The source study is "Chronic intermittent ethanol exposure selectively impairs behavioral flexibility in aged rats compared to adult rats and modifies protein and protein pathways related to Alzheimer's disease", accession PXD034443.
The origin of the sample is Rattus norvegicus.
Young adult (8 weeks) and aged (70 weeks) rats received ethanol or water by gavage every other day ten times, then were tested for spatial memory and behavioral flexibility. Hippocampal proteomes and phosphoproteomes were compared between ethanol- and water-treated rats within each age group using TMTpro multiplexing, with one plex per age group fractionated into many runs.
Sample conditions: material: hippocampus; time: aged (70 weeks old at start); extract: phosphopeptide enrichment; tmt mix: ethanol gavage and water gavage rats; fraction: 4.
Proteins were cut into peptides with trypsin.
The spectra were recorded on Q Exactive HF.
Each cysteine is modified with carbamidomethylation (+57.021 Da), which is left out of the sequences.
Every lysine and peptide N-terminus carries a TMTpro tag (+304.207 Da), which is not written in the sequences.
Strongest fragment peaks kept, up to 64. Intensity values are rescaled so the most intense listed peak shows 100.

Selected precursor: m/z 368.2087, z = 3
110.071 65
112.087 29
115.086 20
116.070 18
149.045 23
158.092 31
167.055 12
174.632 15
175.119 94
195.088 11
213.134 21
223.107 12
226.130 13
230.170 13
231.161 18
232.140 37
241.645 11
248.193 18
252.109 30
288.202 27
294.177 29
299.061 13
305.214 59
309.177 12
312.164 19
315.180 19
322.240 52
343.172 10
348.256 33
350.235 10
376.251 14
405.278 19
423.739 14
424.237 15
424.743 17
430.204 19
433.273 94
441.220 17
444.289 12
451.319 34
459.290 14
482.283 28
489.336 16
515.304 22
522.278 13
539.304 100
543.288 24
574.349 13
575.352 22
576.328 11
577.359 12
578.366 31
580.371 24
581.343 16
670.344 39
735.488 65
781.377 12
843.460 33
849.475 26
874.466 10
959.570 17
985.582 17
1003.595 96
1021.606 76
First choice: QMGGHLR
Assignment confidence: almost certain
Mods: only the fixed ones | Chemical formula: C40[13C]7H80N14[15N]2O12S | Calculated monoisotopic mass: 1101.6038 Da | Matched intensity: 37% | Backbone bonds with an ion: 6 of 6 | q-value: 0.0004 | From protein: Tectonin beta-propeller repeat-containing protein 1 (Tecpr1, Q3ZBA0) | Protein positions: 770-776 | Organism: Rattus norvegicus
Ions assigned:
175.12: y_1
288.20: y_2
213.13: y_3^2
482.28: y_4
241.65: y_4^2
539.30: y_5
670.34: y_6
433.27: b_1
158.09: y_1-NH3
522.28: y_5-NH3
405.28: a_1
252.11: internal-GGH
110.07: immonium H
112.09: immonium R-NH3
305.21: cleaved tag